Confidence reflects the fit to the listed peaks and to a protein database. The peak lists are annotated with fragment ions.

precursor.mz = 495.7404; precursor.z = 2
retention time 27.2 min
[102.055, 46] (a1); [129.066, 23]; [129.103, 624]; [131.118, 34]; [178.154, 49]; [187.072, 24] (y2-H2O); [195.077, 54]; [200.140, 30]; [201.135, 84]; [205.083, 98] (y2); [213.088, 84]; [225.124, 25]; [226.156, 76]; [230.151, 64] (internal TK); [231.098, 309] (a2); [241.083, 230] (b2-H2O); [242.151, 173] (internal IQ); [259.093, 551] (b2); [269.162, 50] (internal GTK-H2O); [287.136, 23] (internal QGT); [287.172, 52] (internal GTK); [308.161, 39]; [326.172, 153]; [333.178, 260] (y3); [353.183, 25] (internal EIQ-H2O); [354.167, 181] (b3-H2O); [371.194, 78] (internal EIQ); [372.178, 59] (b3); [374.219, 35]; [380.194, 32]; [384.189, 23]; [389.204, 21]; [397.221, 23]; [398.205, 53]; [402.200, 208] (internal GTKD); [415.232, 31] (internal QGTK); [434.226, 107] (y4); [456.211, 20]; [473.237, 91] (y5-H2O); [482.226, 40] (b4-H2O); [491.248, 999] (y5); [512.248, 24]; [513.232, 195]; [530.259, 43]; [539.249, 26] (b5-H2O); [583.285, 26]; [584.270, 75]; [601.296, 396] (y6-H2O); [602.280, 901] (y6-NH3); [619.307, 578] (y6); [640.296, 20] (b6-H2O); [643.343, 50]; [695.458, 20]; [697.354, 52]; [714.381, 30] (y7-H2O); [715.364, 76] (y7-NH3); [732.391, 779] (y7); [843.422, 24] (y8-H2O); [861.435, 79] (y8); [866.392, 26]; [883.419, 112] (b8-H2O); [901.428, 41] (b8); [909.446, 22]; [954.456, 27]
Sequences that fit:
#1 EEIQGTKDA (very high, 99%)
Chemical formula: C40H67N11O18; Error: -0.3 ppm; Share of listed intensity explained: 77%; Cleavages seen: 8 of 8; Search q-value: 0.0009; Protein match: Palladin (PALLD, Q8WX93); Location: 895-903; Organism: Homo sapiens; Observed mass: 989.466 Da; Order taken from the database: none

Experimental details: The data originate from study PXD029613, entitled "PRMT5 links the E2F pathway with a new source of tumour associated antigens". Biological source: Homo sapiens. Sample details: strain: HCT116; material: colon cancer cells. The peptides were analyzed without enzymatic digestion. Acquired on Orbitrap Fusion Lumos.